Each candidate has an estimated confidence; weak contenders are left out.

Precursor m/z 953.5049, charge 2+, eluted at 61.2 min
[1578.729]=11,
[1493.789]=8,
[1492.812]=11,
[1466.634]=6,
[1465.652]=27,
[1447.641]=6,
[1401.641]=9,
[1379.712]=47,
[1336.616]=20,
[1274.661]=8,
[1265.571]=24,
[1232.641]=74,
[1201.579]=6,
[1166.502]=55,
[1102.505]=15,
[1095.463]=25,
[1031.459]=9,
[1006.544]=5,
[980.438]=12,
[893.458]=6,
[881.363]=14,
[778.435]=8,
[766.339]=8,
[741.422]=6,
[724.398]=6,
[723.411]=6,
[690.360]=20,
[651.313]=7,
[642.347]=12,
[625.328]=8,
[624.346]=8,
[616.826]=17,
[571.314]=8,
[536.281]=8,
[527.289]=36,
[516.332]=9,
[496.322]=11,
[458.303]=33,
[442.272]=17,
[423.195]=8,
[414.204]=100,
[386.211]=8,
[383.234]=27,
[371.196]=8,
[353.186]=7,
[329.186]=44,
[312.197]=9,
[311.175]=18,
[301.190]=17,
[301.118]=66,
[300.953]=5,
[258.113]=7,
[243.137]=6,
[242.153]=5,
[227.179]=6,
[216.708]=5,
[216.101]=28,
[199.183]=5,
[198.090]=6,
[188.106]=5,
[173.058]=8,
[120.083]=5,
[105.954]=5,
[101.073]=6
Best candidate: [+43.0058]-EQLIFPEIDFDKVNR 0.90
Formula: C86H132N22O27
Precursor mass error: +16.8 ppm
Matched intensity: 40%
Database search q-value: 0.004
Protein match: Large ribosomal subunit protein uL5 (rplE, A0AB35G0G1)
Organism: Leuconostoc gelidum
Neutral mass: 1904.995 Da
Order taken from the database: P6-E7, F10-D11, K12-R15
Interpreted peaks:
516.332: y4
778.435: y6
893.458: y7
1006.544: y8
1232.641: y10
616.826: y10^2
1379.712: y11
690.360: y11^2
173.058: b1
301.118: b2
414.204: b3
527.289: b4
386.211: a3
101.073: Q immonium
120.083: F immonium

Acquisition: Sample details: material: bacterial cells; medium: meat simulation medium; time: exponential growth phase. Digestion: trypsin. The spectra come from Q Exactive HF-X, and fragmentation was by HCD.